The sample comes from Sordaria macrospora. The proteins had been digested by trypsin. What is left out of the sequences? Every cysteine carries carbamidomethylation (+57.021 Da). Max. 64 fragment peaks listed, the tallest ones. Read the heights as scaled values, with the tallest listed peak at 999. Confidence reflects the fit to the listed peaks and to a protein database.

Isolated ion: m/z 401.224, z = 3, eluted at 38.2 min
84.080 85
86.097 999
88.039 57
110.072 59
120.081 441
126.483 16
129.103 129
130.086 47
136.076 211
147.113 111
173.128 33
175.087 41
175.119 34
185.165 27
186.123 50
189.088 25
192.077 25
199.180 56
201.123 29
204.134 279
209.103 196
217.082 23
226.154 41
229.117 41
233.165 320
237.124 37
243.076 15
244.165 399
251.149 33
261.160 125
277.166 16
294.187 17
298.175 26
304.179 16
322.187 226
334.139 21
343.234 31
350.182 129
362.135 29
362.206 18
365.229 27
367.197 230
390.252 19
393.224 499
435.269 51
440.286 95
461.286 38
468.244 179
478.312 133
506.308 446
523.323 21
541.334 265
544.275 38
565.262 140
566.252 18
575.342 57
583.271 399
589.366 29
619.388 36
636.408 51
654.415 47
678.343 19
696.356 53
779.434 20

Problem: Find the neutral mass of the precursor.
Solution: Applying (m/z − 1.00728) × 3 yields 1200.650 Da.

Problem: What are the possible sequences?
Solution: AHLALLDTYGK - 0.99

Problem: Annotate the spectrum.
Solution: 147.113 (y1); 204.134 (y2); 367.197 (y3); 468.244 (y4); 583.271 (y5); 696.356 (y6); 209.103 (b2); 322.187 (b3); 393.224 (b4); 506.308 (b5); 619.388 (b6); 129.103 (y1-H2O); 130.086 (y1-NH3); 186.123 (y2-H2O); 565.262 (y5-H2O); 678.343 (y6-H2O); 304.179 (b3-H2O); 365.229 (a4); 478.312 (a5); 189.088 (int(DT-CO)); 201.123 (int(LD-CO)); 217.082 (int(DT)); 229.117 (int(LD)); 251.149 (int(HL)); 435.269 (int(HLAL)); 84.080 (immonium K-NH3); 86.097 (immonium L/I); 88.039 (immonium D); 110.072 (immonium H); 136.076 (immonium Y)

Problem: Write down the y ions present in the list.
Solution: y1, y2, y3, y4, y5 and y6.

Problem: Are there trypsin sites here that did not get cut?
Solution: None present.

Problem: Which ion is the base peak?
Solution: It is immonium L/I at m/z 86.097: the immonium ion of leucine or isoleucine.